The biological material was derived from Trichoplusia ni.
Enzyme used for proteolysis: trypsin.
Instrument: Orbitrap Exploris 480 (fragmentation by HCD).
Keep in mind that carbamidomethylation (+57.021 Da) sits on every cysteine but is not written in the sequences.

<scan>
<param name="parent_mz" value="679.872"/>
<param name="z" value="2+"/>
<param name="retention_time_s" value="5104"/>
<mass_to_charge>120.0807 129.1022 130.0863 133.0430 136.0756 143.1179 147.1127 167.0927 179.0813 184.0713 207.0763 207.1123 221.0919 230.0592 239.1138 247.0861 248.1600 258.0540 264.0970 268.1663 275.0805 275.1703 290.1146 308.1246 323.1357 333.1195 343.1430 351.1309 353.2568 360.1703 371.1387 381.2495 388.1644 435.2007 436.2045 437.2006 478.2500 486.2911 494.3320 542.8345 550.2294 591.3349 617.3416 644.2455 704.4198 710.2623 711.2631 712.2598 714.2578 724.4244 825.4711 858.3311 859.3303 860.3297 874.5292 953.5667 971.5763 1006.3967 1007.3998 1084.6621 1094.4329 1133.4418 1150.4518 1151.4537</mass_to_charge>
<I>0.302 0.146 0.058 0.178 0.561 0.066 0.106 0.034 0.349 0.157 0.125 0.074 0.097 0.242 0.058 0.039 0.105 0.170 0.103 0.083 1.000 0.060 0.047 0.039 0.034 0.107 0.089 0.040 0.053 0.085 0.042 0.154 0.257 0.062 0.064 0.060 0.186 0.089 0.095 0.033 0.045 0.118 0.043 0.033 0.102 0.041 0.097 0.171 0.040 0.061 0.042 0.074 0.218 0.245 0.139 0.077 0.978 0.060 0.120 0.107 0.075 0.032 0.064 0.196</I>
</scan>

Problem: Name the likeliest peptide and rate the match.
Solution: CNLPGLLITETK (very high)

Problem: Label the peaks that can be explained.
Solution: y1+ (147.1127); y2+ (248.1600); y4+ (478.2500); y5+ (591.3349); y6+ (704.4198); y8+ (874.5292); y9+ (971.5763); y9++ (486.2911); y10+ (1084.6621); y10++ (542.8345); b2+ (275.0805); b3+ (388.1644); y1-H2O+ (129.1022); y1-NH3+ (130.0863); y9-H2O+ (953.5667); b2-NH3+ (258.0540); b3-NH3+ (371.1387); a1+ (133.0430); a2+ (247.0861); a3+ (360.1703); internal LPG (268.1663); internal LPGL (381.2495); internal PGLLI (494.3320)

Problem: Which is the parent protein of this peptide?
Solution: Golgi-specific brefeldin A-resistance guanine nucleotide exchange factor 1 (LOC113503891, A0A7E5WNB1), residues 1109 to 1120.

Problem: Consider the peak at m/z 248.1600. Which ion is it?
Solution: m/z 248.1600 is due to y2+, that is, the last 2 residues (TK), charge 1+.

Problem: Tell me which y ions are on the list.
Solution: y1, y2, y4, y5, y6, y8, y9 and y10.

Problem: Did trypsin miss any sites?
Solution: No missed cleavages.